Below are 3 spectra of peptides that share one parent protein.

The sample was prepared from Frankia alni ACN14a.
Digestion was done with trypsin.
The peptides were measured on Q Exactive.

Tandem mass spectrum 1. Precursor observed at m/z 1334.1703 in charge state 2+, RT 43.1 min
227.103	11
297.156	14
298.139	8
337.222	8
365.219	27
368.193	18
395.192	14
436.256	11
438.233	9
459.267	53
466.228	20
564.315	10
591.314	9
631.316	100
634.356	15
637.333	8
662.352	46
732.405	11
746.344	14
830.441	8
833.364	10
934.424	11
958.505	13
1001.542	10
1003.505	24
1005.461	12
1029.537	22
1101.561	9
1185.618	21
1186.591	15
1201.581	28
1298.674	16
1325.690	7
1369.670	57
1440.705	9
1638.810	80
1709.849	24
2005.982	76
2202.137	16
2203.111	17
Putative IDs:
- APEPAPVPAQAPTAPAPVATSN[+0.9840]GDGGIGR, probability 99%
Fragment annotation: {"y7": 631.316, "y18": 1638.810, "y22": 2005.982, "y15": 1369.670, "y5": 459.267, "b7": 662.352, "y13": 1201.581, "int PAPV": 365.219, "y22^2": 1003.505, "y19": 1709.849, "b11": 1029.537, "y26^2": 1185.618, "b5": 466.228, "int PAQA": 368.193, "b14": 1298.674, "a7": 634.356, "y8": 746.344, "int PAQ": 297.156, "b4": 395.192, "b10": 958.505, "y11": 1005.461, "int PE": 227.103, "y10": 934.424, "int PAPVA": 436.256, "int PVPAQA": 564.315, "a11": 1001.542, "y16": 1440.705, "y24^2": 1101.561, "int PEPAPV": 591.314, "a5": 438.233, "b3": 298.139, "b9": 830.441}

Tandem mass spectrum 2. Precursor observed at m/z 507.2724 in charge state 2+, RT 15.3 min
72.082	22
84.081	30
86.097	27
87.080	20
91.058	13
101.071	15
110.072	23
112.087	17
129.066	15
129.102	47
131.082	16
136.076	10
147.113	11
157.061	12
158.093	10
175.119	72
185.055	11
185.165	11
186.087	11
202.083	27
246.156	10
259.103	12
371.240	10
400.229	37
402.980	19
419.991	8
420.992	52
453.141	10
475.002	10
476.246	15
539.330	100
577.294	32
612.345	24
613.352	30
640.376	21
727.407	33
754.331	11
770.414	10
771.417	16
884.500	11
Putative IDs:
- GAGTSTPAPVR, probability 99%
Fragment annotation: {"y5": 539.330, "y1": 175.119, "y7": 727.407, "immonium V": 72.082, "y6": 640.376, "immonium R-NH3": 112.087, "a2": 101.071, "b2": 129.066, "b3": 186.087, "y3": 371.240, "a3": 158.093}

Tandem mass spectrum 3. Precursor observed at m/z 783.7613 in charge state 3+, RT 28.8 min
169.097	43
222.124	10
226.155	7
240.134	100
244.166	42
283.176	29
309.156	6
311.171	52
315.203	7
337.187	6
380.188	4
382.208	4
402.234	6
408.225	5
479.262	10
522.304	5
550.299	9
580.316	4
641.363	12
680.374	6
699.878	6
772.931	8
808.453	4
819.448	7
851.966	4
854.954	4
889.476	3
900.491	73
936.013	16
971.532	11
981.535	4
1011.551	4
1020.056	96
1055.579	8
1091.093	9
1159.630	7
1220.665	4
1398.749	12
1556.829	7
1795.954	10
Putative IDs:
- APAAPAAPSAPARPAAPTAAPAASAPK, probability 99%
Fragment annotation: {"b3": 240.134, "y23^2": 1020.056, "y20^2": 900.491, "b4": 311.171, "b2": 169.097, "y2": 244.166, "a4": 283.176, "y21^2": 936.013, "y7": 641.363, "y22^2": 971.532, "b3-H2O": 222.124, "b6": 479.262, "b7": 550.299, "y25^2": 1091.093, "y17^2": 772.931, "y24^2": 1055.579, "y3": 315.203, "b19^2": 819.448, "y2-H2O": 226.155, "int PAAP": 337.187, "y4": 402.234, "y15-NH3^2": 680.374, "b5": 408.225, "a7": 522.304, "y23-NH3^2": 1011.551, "y19^2": 851.966, "y18^2": 808.453, "b20^2": 854.954, "y14": 1220.665, "y11": 981.535}

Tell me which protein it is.
Dihydrolipoamide acetyltransferase component of pyruvate dehydrogenase complex (sucB, Q0RFF3).

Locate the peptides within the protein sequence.
APEPAPVPAQAPTAPAPVATSNGDGGIGR (144-172), APAAPAAPSAPARPAAPTAAPAASAPK (224-250), GAGTSTPAPVR (253-263).

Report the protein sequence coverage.
The peptides cover 67 of the 501 residues, i.e. 13%.